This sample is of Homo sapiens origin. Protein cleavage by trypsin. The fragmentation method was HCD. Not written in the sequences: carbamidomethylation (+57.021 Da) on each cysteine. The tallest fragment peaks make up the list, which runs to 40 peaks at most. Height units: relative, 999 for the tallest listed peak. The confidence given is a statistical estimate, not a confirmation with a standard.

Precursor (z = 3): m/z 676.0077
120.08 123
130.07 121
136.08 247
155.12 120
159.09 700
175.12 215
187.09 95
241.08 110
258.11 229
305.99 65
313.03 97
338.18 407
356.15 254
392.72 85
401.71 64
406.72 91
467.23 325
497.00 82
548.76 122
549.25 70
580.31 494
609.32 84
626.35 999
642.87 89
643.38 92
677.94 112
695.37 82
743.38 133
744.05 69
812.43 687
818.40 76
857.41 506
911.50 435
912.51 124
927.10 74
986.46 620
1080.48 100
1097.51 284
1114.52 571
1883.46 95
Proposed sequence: (+42.01)-LLTQEWVQENYLEYR 90%
Mods: acetylation on the N-terminus
Explained intensity: 51%
Backbone bonds with an ion: 8 of 14
Protein: Melanoma-associated antigen 8 (MAGEA8, P43361)
Taxon: Homo sapiens
Precursor neutral mass: 2025.001 Da
Residues the ladder does not order: L1-V7
Assignments: {"136.08": "imm. Y", "159.09": "imm. W", "175.12": "y1", "258.11": "internal QE", "338.18": "y2", "467.23": "y3", "548.76": "y8-18^2", "549.25": "y8-17^2", "580.31": "y4", "609.32": "b5-18", "743.38": "y5", "857.41": "y6", "986.46": "y7", "1114.52": "y8"}